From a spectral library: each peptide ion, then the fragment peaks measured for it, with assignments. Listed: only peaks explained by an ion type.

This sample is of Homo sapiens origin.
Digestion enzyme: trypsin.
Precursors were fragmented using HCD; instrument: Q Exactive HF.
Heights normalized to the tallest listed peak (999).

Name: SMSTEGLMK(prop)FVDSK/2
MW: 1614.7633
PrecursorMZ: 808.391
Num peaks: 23
120.081 130 immonium F
129.103 279 y1-H2O
147.114 144 y1
171.077 267 internal-ST-H2O
189.087 134 internal-ST
191.086 953 a2
219.080 592 b2
234.146 494 y2
306.113 128 b3
316.171 125 internal-MK(prop)
349.173 552 y3
389.150 190 b4-H2O
448.242 324 y4
463.239 116 internal-MK(prop)F
546.295 141 internal-K(prop)FVD
595.311 758 y5
779.433 543 y6
910.474 745 y7
1023.556 233 y8
1080.579 999 y9
1209.618 343 y10
1310.661 195 y11
1397.706 347 y12
Certainty: 90%

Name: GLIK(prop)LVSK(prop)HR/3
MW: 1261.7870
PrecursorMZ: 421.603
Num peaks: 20
110.072 106 immonium H
143.118 999 a2
171.113 169 b2
175.120 227 y1
270.218 398 internal-IK(prop)-CO
298.213 373 internal-IK(prop)
312.178 91 y2
322.189 145 internal-K(prop)H
341.704 66 y5++
364.903 97 y8+++
397.284 67 internal-K(prop)LV
398.249 63 y6++
411.299 79 internal-LIK(prop)
490.309 453 y7++
496.300 127 y3
546.850 82 y8++
583.332 605 y4
682.400 649 y5
795.487 721 y6
979.618 66 y7
Certainty: 90%

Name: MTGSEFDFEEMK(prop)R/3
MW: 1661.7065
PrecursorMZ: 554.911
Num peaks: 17
120.081 999 immonium F
175.120 400 y1
205.101 55 a2
249.124 76 internal-EF-CO
263.103 68 internal-FD
277.119 116 internal-EF
342.215 65 y2-NH3
359.240 163 y2
490.281 314 y3
506.192 59 b5
601.312 106 y4-H2O
619.325 625 y4
730.354 115 y5-H2O
748.368 382 y5
768.286 147 b7
895.430 112 y6
1010.468 56 y7
Certainty: 90%

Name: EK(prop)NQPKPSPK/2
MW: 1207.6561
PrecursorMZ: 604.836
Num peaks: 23
84.082 452 immonium K-NH3
102.056 74 a1
129.103 242 y1-H2O
147.113 117 y1
226.156 399 y2-H2O
243.109 125 internal-NQ
244.166 685 y2
296.161 744 b2-H2O
314.172 305 b2
331.198 115 y3
410.204 210 b3-H2O
427.231 251 internal-K(prop)NQ
428.255 603 y4
538.262 185 b4-H2O
540.318 156 y9++
556.273 94 b4
595.831 931 precursor-H2O++
653.400 999 y6
763.443 82 y7-H2O
764.432 241 y7-NH3
878.471 134 b7
895.503 578 y8
947.497 89 b8-H2O
Certainty: 90%